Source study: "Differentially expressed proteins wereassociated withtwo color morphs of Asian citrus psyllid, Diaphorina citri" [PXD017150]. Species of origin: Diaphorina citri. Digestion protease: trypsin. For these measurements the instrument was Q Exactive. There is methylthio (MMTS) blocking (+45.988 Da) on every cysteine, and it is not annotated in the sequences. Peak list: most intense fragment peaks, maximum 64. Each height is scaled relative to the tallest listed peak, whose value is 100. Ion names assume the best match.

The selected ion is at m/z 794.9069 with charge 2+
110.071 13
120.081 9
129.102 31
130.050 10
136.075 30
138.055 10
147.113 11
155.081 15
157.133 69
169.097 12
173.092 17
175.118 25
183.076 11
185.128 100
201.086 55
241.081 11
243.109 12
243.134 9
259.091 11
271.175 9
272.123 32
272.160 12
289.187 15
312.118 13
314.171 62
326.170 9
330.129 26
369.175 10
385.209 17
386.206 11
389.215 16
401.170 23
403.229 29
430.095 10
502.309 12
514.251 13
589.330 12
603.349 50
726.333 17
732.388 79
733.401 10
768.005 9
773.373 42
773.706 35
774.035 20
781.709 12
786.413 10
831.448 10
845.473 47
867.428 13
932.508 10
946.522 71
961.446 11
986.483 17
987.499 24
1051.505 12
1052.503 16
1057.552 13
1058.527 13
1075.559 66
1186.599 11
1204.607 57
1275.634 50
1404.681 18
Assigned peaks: no ion series assigned
Call: none found
Neutral mass: 1587.799 Da